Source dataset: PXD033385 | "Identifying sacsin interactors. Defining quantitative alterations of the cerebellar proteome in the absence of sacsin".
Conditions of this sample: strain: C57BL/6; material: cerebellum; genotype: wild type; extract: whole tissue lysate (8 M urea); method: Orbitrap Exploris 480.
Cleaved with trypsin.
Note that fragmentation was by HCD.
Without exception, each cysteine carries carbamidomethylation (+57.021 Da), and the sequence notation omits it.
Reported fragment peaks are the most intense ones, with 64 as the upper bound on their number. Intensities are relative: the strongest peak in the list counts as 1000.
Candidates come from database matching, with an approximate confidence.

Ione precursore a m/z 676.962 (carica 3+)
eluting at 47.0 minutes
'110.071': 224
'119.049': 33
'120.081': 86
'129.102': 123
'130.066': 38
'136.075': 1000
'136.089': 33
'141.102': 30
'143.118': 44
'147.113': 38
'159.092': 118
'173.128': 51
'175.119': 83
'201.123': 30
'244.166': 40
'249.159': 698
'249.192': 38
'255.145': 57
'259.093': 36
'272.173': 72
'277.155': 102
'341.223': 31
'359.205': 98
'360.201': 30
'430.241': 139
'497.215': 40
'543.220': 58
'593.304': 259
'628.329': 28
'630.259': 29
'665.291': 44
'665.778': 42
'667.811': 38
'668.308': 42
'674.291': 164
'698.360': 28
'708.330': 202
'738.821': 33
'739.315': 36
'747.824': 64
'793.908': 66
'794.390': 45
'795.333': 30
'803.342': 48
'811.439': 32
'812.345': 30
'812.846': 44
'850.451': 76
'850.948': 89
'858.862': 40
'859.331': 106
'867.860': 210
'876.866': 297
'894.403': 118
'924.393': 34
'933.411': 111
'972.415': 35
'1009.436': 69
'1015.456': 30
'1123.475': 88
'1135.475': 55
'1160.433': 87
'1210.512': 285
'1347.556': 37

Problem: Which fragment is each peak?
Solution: y1 at 175.119; y2 at 272.173; y3 at 359.205; y4 at 430.241; y5 at 593.304; y6 at 708.330; y7 at 894.403; y8 at 1009.436; y9 at 1123.475; y10 at 1210.512; y11(2+) at 674.291; y12(2+) at 747.824; y13(2+) at 812.345; y14(2+) at 876.866; y15(2+) at 933.411; b2 at 277.155; b9 at 1135.475; y2-NH3 at 255.145; y11-H2O(2+) at 665.291; y11-NH3(2+) at 665.778; y12-H2O(2+) at 738.821; y12-NH3(2+) at 739.315; y13-H2O(2+) at 803.342; y14-H2O(2+) at 867.860; a2 at 249.159; internal-EE at 259.093; internal-EEFH at 543.220; Imm-H at 110.071; Imm-F at 120.081; Imm-Y at 136.075; Imm-W at 159.092; y13(2+)+i at 812.846

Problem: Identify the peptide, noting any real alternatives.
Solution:
  YIEEFHSNDWDYASPR	99%

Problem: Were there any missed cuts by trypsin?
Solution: The peptide contains none.

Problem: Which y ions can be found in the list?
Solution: y1, y2, y3, y4, y5, y6, y7, y8, y9, y10, y11, y12, y13, y14 and y15.

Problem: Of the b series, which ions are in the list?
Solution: b2 and b9.

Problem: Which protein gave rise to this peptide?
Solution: Microtubule cross-linking factor 1 (Mtcl1, Q3UHU5, Mus musculus), residues 1413 to 1428.